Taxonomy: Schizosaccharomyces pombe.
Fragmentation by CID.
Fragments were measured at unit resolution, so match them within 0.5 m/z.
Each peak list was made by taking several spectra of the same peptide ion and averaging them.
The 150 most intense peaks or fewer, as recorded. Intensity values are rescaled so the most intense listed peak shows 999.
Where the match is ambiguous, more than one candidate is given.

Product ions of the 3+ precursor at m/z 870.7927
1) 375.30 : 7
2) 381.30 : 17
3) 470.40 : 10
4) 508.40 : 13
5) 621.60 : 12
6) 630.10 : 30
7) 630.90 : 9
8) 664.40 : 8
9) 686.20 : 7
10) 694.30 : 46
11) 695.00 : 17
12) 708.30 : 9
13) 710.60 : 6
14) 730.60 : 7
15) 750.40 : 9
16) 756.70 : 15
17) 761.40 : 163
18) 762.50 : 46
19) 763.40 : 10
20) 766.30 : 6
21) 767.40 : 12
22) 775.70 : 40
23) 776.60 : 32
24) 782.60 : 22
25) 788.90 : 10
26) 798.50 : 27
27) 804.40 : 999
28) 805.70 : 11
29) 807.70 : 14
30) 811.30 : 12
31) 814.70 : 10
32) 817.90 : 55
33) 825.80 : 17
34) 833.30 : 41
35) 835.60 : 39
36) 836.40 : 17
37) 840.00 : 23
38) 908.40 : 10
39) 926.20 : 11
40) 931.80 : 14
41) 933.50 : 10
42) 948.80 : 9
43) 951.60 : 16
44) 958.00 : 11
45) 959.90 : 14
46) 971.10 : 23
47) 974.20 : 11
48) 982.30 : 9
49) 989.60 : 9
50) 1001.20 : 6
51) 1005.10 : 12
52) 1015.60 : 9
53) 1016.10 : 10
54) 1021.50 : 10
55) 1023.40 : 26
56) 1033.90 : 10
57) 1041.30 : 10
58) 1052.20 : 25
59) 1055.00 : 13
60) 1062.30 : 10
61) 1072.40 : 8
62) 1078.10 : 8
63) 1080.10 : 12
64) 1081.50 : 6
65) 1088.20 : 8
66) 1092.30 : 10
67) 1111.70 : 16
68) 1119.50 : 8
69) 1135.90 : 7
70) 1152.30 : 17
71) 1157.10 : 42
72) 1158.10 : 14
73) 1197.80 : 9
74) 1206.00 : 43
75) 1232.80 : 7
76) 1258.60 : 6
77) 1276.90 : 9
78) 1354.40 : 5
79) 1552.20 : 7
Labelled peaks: 761.40 y7, 1023.40 y9, 1052.20 y18++, 1157.10 y20++, 1206.00 y21++, 804.40 y21+++, 833.30 y22+++, 762.50 y7 13C
Putative peptide: ISPPILQM(ox)SDVNFEYVPGHPILK
Estimated probability: 0.99
Formula: C121H188N28O34S | From protein: Uncharacterized ABC transporter ATP-binding protein C29A3.09c (SPBC29A3.09c, O59672) | Position in protein: 513-535 | Species: Schizosaccharomyces pombe